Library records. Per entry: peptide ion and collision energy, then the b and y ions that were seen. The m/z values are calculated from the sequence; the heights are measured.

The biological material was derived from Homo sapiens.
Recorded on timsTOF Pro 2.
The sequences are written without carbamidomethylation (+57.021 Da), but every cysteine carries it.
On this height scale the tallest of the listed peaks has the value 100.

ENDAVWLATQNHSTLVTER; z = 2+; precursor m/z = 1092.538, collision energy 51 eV
#1 [359.120,100%] <b3>
#2 [405.209,74%] <y3>
#3 [529.225,17%] <b5>
#4 [617.362,45%] <y5>
#5 [715.305,63%] <b6>
#6 [805.441,38%] <y7>
#7 [899.426,54%] <b8>
#8 [942.500,58%] <y8>
#9 [1056.543,88%] <y9>
#10 [1285.650,49%] <y11>
#11 [1356.687,26%] <y12>

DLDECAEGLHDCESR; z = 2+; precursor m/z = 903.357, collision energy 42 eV
#1 [262.151,79%] <y2>
#2 [344.145,53%] <b3>
#3 [551.224,62%] <y4>
#4 [633.218,71%] <b5>
#5 [666.251,69%] <y5>
#6 [704.256,74%] <b6>
#7 [803.310,100%] <y6>
#8 [833.298,48%] <b7>
#9 [890.320,45%] <b8>
#10 [916.394,23%] <y7>
#11 [973.416,98%] <y8>
#12 [1003.404,50%] <b9>
#13 [1102.458,49%] <y9>
#14 [1173.495,45%] <y10>
#15 [1333.526,61%] <y11>

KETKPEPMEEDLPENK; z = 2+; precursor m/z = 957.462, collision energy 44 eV
#1 [261.156,41%] <y2>
#2 [359.193,44%] <b3>
#3 [390.198,46%] <y3>
#4 [487.251,99%] <y4>
#5 [487.287,100%] <b4>
#6 [584.340,32%] <b5>
#7 [600.335,87%] <y5>
#8 [713.383,90%] <b6>
#9 [844.405,57%] <y7>
#10 [941.476,34%] <b8>
#11 [973.447,77%] <y8>
#12 [1070.519,46%] <b9>
#13 [1104.488,39%] <y9>
#14 [1199.561,30%] <b10>
#15 [1201.541,27%] <y10>
#16 [1314.588,17%] <b11>
#17 [1330.583,33%] <y11>
#18 [1427.636,27%] <y12>
#19 [1427.672,37%] <b12>
#20 [1555.731,15%] <y13>
#21 [1656.779,28%] <y14>

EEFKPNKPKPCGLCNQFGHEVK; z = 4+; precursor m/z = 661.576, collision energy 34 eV
#1 [259.092,91%] <b2>
#2 [375.224,80%] <y3>
#3 [406.161,50%] <b3>
#4 [479.741,100%] <y8 2+>
#5 [512.283,51%] <y4>
#6 [569.304,56%] <y5>
#7 [706.853,92%] <b12 2+>
#8 [716.373,95%] <y6>
#9 [773.350,57%] <y13 2+>
#10 [837.398,58%] <y14 2+>
#11 [843.411,46%] <b14 2+>
#12 [844.431,29%] <y7>
#13 [873.446,36%] <b7>
#14 [885.924,54%] <y15 2+>
#15 [900.432,66%] <b15 2+>
#16 [958.474,49%] <y8>
#17 [964.461,33%] <b16 2+>
#18 [1231.589,31%] <y10>
#19 [1257.623,42%] <y21 2+>

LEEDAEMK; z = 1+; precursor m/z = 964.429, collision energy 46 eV
#1 [407.196,45%] <y3>
#2 [478.233,94%] <y4>
#3 [558.241,100%] <b5>
#4 [593.260,70%] <y5>
#5 [687.283,57%] <b6>
#6 [722.303,76%] <y6>
#7 [818.324,27%] <b7>
#8 [851.345,46%] <y7>